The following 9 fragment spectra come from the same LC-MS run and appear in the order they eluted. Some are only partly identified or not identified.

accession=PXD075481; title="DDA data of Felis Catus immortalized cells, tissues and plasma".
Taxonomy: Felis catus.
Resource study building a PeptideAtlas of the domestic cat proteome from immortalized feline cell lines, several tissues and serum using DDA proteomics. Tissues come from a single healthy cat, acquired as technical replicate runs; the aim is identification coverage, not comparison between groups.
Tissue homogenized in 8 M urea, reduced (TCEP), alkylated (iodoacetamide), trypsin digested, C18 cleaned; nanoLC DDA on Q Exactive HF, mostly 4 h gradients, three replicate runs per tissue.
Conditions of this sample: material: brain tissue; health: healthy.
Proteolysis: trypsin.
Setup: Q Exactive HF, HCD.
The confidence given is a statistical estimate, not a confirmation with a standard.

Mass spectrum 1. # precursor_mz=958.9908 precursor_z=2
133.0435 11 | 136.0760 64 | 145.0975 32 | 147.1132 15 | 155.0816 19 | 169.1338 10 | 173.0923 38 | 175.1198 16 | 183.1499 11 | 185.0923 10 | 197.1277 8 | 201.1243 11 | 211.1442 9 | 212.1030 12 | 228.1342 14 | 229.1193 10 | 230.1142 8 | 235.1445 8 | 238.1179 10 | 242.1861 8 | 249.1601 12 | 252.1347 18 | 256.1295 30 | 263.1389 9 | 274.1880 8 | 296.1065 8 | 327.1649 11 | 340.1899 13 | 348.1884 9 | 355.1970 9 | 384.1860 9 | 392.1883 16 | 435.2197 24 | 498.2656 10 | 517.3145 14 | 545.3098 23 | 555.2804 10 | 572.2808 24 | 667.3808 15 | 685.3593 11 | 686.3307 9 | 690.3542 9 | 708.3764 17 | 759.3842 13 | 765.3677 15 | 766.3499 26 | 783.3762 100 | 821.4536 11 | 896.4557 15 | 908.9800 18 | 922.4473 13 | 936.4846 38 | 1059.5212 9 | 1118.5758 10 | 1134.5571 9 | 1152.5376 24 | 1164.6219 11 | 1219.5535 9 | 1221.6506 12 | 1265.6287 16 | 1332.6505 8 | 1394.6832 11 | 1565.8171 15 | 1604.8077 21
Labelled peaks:
y1: 175.1198
y2: 274.1880
y6: 759.3842
y7: 922.4473
y9: 1152.5376
y10: 1265.6287
y11: 1394.6832
y13: 1604.8077
b2: 242.1861
b12(2+): 708.3764
int PLE: 340.1899
imm. C(cam): 133.0435
imm. Y: 136.0760
Suggested sequence: LKAPLEITEYPC[+57.0215]VEVR (good, 90%)
Formula: C86H141N21O26S
Calculated monoisotopic mass: 1916.0077 Da
Matched intensity: 22%
Source protein: Ankyrin 2 (ANK2, A0ABI7Y0V4)
Measured neutral mass: 1915.967 Da

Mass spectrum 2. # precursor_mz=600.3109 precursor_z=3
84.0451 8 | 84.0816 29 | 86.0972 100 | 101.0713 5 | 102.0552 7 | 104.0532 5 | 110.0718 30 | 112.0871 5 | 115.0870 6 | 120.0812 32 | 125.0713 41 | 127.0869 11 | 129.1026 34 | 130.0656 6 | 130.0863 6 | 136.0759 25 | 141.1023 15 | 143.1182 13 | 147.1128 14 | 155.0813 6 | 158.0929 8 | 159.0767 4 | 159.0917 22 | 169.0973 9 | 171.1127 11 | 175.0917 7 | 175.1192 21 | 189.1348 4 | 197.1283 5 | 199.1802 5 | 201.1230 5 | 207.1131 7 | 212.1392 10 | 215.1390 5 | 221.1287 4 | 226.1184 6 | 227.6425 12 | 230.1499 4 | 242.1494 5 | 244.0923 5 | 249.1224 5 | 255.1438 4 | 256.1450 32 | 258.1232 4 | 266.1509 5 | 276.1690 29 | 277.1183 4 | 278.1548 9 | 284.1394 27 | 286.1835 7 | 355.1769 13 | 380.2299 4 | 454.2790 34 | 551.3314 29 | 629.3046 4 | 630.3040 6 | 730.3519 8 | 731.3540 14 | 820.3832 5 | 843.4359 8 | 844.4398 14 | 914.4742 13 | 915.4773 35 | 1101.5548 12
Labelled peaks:
y1: 147.1128
y2: 278.1548
y8: 820.3832
b2: 169.0973
y1-18: 129.1026
y1-17: 130.0863
y9-18: 915.4773
a2: 141.1023
a3: 242.1494
imm. E-18: 84.0451
imm. K-17: 84.0816
imm. L/I: 86.0972
imm. E: 102.0552
imm. M: 104.0532
imm. H: 110.0718
imm. F: 120.0812
Suggested sequence: APTALFGHALGAGLEDMK (tentative, 60%)
Measured neutral mass: 1797.911 Da

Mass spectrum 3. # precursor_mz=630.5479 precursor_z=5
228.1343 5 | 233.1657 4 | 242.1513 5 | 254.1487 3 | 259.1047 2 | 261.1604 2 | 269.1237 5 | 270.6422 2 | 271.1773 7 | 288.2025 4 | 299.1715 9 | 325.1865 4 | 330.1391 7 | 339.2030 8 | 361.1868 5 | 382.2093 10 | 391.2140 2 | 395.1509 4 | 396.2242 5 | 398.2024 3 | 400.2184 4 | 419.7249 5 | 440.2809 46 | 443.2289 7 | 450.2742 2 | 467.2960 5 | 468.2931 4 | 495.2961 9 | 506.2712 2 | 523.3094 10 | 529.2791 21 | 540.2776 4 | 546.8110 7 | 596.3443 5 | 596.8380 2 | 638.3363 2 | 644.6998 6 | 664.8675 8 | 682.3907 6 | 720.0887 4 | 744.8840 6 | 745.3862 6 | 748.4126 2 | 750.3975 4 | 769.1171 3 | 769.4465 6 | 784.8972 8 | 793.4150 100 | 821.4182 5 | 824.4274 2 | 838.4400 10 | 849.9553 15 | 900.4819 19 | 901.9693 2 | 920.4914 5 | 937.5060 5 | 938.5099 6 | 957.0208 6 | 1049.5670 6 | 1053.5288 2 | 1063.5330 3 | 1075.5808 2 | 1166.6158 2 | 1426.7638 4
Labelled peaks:
y9(2+): 546.8110
y10(2+): 596.3443
y11(2+): 664.8675
y12(2+): 744.8840
y13(2+): 793.4150
y13(3+): 529.2791
y14(2+): 849.9553
y15(2+): 900.4819
y16(2+): 957.0208
y19(2+): 1049.5670
b10: 938.5099
y5-17: 506.2712
y9-17: 1075.5808
y13-17(2+): 784.8972
b9-18: 821.4182
b10-18: 920.4914
int LGG: 228.1343
int LQ: 242.1513
int LQG: 299.1715
int PLQ: 339.2030
int PC[+57.0215]H: 395.1509
int PLQG: 396.2242
int PLQGV: 495.2961
y12(2+) iso1: 745.3862
Suggested sequence: ISGDAPLQGVLGGALTIPC[+57.0215]HVHYLRPPPGR (good, 90%)
Formula: C141H226N42O38S
Calculated monoisotopic mass: 3147.6764 Da
Matched intensity: 56%
Source protein: Brevican core protein (BCAN, A0ABI7WQN2)
Measured neutral mass: 3147.703 Da

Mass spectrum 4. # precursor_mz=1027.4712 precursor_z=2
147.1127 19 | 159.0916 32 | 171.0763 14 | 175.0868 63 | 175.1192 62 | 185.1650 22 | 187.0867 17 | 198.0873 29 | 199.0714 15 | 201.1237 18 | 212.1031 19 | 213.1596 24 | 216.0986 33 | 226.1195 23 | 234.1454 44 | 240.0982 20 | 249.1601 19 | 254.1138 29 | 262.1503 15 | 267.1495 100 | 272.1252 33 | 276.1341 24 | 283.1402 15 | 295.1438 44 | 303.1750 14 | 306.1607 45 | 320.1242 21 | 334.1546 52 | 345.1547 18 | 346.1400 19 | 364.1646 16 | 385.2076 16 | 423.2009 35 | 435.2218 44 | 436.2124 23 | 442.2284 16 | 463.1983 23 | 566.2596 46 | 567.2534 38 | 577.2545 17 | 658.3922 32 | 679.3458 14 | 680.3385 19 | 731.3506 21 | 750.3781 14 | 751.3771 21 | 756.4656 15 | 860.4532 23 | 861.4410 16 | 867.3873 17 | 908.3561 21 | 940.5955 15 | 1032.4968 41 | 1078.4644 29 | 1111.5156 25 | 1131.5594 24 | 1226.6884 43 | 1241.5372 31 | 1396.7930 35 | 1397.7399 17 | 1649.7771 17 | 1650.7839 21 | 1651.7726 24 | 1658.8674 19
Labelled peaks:
y1: 175.1192
y2: 262.1503
y5: 577.2545
y8: 908.3561
y10: 1078.4644
y11: 1241.5372
b3: 272.1252
b4: 385.2076
b5: 442.2284
b3-18: 254.1138
Suggested sequence: [+42.0106]-ATGLGEEIYGLSEDEGESR (firm, 99%)
Formula: C85H132N22O37
Calculated monoisotopic mass: 2052.9124 Da
Matched intensity: 16%
Source protein: HECT-type E3 ubiquitin transferase (NEDD4L, A0ABI7Y7N2)
Measured neutral mass: 2052.928 Da
Further peaks fit a co-eluting peptide: FFQSFGDLSSADAIMSNSK, charge 2, m/z 1026.46; its peaks: y1 147.1127, y2 234.1454, b2 295.1438, b3 423.2009, y4 435.2218, y5 566.2596, y6 679.3458, y7 750.3781

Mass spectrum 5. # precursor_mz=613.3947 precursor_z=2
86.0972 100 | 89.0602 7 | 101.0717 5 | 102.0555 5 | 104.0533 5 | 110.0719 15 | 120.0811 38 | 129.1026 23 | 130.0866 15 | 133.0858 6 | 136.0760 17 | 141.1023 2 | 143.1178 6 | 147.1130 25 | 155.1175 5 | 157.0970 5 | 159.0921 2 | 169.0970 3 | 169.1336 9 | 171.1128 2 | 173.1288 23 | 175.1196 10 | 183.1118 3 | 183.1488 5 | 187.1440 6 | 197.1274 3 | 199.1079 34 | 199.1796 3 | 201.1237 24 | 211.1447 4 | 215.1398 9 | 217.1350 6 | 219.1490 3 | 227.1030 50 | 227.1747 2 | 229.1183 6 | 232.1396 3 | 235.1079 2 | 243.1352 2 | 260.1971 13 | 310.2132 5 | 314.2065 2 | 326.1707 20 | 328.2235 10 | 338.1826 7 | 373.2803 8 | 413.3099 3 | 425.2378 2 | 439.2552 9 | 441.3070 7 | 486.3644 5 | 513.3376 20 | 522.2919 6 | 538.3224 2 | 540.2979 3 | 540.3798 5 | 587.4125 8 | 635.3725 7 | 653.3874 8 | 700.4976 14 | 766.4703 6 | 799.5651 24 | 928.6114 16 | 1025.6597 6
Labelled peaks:
y1: 147.1130
y2: 260.1971
y3: 373.2803
y4: 486.3644
y5: 587.4125
y6: 700.4976
y7: 799.5651
y8: 928.6114
y9: 1025.6597
y9(2+): 513.3376
b2: 201.1237
y1-18: 129.1026
y1-17: 130.0866
b2-18: 183.1118
a2: 173.1288
int LT-28: 187.1440
int LT-18: 197.1274
int PE-28: 199.1079
int LL-28: 199.1796
int LT: 215.1398
int PE: 227.1030
int LL: 227.1747
int EV: 229.1183
int LTL-18: 310.2132
int VLT: 314.2065
int PEV: 326.1707
int LTL: 328.2235
int PEVL: 439.2552
int LTLL: 441.3070
int PEVLTL: 653.3874
imm. L/I: 86.0972
imm. E: 102.0555
Suggested sequence: LSPEVLTLLIK (firm, 99%)
Formula: C58H104N12O16
Calculated monoisotopic mass: 1224.7693 Da
Matched intensity: 71%
Source protein: Lon protease homolog, mitochondrial (LONP1, A0ABI7ZML1)
Measured neutral mass: 1224.775 Da

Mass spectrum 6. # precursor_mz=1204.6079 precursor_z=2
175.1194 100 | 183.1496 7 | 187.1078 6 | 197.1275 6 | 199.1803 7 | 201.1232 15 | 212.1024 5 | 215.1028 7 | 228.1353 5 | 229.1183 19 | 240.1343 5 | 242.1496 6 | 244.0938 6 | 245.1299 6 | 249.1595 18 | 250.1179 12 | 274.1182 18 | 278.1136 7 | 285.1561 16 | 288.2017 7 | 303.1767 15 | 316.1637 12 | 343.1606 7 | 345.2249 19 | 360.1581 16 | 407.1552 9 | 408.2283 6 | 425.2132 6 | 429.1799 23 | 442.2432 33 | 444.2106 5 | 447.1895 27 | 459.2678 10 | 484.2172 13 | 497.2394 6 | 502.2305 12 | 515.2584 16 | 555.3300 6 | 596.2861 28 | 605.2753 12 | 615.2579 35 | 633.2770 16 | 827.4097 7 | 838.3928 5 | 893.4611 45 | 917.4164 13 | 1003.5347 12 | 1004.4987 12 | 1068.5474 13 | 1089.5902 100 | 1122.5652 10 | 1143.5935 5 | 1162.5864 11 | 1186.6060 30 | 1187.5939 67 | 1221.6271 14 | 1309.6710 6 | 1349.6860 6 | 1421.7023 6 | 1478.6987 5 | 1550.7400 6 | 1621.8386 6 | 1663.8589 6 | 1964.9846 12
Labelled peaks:
y1: 175.1194
y3: 303.1767
y5: 515.2584
y8: 838.3928
y13: 1421.7023
y14: 1550.7400
y18: 1964.9846
b2: 215.1028
b3: 343.1606
b4: 444.2106
y5-18: 497.2394
a2: 187.1078
Suggested sequence: DVQTPFAVELEVLEGHEPDAGR (good, 90%)
Formula: C105H162N28O37
Calculated monoisotopic mass: 2407.1656 Da
Matched intensity: 19%
Source protein: Acyl-CoA thioesterase 2 (LOC101092274, A0ABI8A1C5)
Measured neutral mass: 2407.201 Da
Further peaks fit a co-eluting peptide: LLDFGSLSNLQVTQPTVGMNFK, charge 2, m/z 1205.11; its peaks: y5 596.2861, y8 893.4611, y10 1122.5652, y11 1221.6271, y12 1349.6860, y15 1663.8589

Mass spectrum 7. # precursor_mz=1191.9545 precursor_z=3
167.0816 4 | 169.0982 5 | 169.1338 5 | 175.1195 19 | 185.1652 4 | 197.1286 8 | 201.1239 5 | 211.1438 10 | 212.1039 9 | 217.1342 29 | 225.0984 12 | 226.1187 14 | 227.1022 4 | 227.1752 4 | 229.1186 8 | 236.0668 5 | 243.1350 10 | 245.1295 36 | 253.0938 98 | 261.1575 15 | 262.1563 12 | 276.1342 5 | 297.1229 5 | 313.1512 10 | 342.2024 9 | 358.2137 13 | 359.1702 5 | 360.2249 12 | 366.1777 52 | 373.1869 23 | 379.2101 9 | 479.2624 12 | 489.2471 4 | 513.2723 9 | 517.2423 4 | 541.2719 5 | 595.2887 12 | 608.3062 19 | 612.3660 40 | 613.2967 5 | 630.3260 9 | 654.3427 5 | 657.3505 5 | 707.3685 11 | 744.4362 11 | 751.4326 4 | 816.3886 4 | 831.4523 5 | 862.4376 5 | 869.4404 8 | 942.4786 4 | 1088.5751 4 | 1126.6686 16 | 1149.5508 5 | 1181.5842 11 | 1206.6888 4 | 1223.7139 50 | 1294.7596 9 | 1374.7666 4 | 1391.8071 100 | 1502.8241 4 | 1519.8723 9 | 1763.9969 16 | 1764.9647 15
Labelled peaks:
y1: 175.1195
y6: 744.4362
y10: 1126.6686
y11: 1223.7139
y11(2+): 612.3660
y12: 1294.7596
y13: 1391.8071
y14: 1519.8723
y16: 1763.9969
b5: 517.2423
b6: 630.3260
b10: 942.4786
y4-17: 513.2723
y11-17: 1206.6888
y13-17: 1374.7666
y14-17: 1502.8241
y14-18(2+): 751.4326
b6-17: 613.2967
a3: 245.1295
a5: 489.2471
int GAP: 226.1187
int TNP: 313.1512
int PFL: 358.2137
int PFQ: 373.1869
Suggested sequence: ASNPFLPSGAPTTGPSITNPFQPAPPATLTLNQLR (good, 90%)
Formula: C161H253N43O49
Calculated monoisotopic mass: 3572.8627 Da
Matched intensity: 47%
Source protein: ENTH domain-containing protein (EPN1, A0ABI7ZUU4)
Measured neutral mass: 3572.842 Da

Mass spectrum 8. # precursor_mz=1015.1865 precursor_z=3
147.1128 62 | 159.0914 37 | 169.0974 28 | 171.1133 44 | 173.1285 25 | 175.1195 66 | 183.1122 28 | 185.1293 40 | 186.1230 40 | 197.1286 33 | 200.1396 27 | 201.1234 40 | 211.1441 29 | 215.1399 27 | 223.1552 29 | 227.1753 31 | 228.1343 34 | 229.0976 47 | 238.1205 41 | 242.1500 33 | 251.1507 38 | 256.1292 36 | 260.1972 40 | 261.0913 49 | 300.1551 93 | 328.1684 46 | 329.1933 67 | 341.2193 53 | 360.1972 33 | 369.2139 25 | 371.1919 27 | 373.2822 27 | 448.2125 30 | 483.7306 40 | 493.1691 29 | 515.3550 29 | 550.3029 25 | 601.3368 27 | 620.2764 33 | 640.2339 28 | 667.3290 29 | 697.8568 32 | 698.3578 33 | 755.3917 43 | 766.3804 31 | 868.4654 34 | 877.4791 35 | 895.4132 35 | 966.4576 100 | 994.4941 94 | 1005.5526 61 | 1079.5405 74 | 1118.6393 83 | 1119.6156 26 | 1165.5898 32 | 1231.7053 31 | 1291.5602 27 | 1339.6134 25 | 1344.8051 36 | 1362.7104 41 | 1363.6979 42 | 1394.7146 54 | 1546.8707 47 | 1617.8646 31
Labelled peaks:
y1: 147.1128
y2: 260.1972
y3: 373.2822
y5: 515.3550
b5(2+): 300.1551
b7: 755.3917
b8: 868.4654
b10-17: 1079.5405
b11-18: 1165.5898
a2: 186.1230
imm. W: 159.0914
Suggested sequence: NVTFHGVLLDSLMDEGGNSWQEVAALLK (good, 90%)
Formula: C135H211N35O43S
Calculated monoisotopic mass: 3042.5121 Da
Matched intensity: 20%
Source protein: Fatty acid synthase (FASN, A0ABI7YDG3)
Measured neutral mass: 3042.538 Da
Further peaks fit a co-eluting peptide: HLEGLSEEAIMELNLPTGIPMVYELDK, charge 3, m/z 1014.53; its peaks: b2 251.1507, b5 550.3029, y5 667.3290, b8 895.4132, b9 966.4576, y8 994.4941, b12 1339.6134

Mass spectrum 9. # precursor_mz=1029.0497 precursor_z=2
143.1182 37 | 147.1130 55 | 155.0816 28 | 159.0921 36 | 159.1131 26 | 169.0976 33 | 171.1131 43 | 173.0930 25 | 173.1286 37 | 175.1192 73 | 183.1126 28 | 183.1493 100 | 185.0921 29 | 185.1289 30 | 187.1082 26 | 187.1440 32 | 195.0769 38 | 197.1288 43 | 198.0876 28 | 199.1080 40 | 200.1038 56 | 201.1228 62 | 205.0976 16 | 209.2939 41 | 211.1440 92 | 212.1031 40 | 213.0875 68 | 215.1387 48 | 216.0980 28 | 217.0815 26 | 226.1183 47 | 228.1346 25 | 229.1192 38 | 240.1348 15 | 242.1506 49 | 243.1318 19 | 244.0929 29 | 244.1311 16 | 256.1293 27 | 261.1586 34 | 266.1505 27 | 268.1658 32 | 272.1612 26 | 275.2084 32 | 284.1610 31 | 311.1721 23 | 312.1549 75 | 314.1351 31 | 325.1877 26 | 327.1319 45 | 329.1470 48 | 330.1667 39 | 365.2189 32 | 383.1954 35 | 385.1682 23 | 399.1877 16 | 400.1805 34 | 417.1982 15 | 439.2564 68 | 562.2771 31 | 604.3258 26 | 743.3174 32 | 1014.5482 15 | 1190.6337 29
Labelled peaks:
y1: 147.1130
y11: 1190.6337
b2: 200.1038
b3: 329.1470
b4: 400.1805
Suggested sequence: AQEALLQLAQALSLMETVK (tentative, 55%)
Measured neutral mass: 2056.085 Da